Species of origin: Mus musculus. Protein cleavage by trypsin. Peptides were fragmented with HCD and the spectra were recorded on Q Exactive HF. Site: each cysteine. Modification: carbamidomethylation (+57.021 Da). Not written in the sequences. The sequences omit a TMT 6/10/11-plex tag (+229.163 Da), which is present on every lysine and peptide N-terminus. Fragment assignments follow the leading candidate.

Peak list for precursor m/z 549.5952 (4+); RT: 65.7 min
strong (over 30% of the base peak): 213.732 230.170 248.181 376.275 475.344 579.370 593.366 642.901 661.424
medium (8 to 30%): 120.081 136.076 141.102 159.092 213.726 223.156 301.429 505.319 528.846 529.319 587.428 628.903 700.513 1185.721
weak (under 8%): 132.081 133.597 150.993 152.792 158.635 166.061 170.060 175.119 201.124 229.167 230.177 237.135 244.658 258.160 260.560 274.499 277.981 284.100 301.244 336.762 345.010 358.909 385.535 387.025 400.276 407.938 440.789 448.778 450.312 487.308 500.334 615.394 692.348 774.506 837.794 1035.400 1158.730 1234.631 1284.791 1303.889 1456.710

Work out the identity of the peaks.
376.28 [y1]; 475.34 [y2]; 661.42 [y3]; 774.51 [y4]; 587.43 [b1]; 700.51 [b2]; 500.33 [b5(2+)]; 528.85 [b6(2+)]; 1185.72 [b7]; 593.37 [b7(2+)]; 1284.79 [b8]; 642.90 [b8(2+)]; 237.14 [int VH]; 159.09 [immonium W]; 230.17 [tag ion]

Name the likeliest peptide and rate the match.
KLPTTGEVHIWVK
P(correct): 99%

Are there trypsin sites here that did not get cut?
Yes: after K1 (1 in all).

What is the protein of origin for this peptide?
Synaptotagmin-like protein 2 (Sytl2, Q99N50), residues 803 to 815.